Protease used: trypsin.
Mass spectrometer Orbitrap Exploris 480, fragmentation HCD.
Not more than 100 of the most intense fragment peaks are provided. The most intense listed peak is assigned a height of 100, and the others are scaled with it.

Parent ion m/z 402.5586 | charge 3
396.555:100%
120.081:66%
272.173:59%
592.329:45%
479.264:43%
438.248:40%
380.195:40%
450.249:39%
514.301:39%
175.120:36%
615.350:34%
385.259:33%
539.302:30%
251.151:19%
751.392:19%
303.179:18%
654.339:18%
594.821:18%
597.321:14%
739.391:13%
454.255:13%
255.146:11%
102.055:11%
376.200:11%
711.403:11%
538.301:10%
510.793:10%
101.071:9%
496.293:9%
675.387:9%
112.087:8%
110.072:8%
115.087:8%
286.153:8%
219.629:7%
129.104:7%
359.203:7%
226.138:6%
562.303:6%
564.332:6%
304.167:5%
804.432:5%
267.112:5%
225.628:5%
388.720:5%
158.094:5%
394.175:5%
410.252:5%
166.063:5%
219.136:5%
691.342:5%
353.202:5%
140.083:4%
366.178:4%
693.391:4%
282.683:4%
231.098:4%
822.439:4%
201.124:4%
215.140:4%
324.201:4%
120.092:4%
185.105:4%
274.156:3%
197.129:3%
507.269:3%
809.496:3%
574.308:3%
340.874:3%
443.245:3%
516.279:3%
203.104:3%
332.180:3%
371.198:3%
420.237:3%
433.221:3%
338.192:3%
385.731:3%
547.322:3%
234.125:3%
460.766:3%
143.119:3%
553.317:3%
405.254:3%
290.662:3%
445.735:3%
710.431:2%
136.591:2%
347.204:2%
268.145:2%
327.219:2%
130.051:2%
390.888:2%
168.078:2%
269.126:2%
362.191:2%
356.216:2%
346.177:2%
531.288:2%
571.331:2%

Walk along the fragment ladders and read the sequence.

The precursor appears at m/z 402.5586 with charge 3+; its neutral mass is 1204.654 Da.

y ladder as read from the C-terminus, with water plus a proton (19.018) as the base:
y1 175.120: +156.102 = R
y2 303.179: +128.059 = Q
y3 450.249: +147.070 = F
y4 597.321: +147.072 = F
y5 654.339: +57.018 = G
y6 751.392: +97.053 = P
The gap from the last y ion to the whole peptide (MH+) is 454.27, which corresponds to an unresolved gap

Result: <gap 454.27>PGFFQR, incomplete where a mass is shown.

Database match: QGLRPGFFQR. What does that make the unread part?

Gap 454.27 -> QGLR (454.265)
Peptide mass: 1204.647 Da (calculated).

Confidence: 0.99
Ion assignments: 101.07: a1+, 112.09: immonium R-NH3, 120.08: immonium F, 158.09: a2+, 168.08: b2-H2O+, 175.12: y1+, 219.14: b4-H2O++, 219.63: b4-NH3++, 225.63: y3++, 286.15: y2-NH3+, 303.18: y2+, 376.20: y6++, 396.56: precursor-H2O+++, 433.22: y3-NH3+, 438.25: b4-NH3+, 443.25: b8-H2O++, 445.74: y7-NH3++, 450.25: y3+, 454.26: y7++, 507.27: b9-H2O++, 510.79: y8++, 516.28: b9++, 539.30: y9++, 592.33: b6-NH3+, 597.32: y4+, 654.34: y5+, 739.39: b7-NH3+, 751.39: y6+
Probable second peptide in the scan: IHEVLTEIPR, charge 3, m/z 402.90; its peaks: 251.15: b2+, 272.17: y2+, 380.20: b3+, 385.26: y3+, 479.26: b4+, 514.30: y4+, 615.35: y5+, 822.44: b7+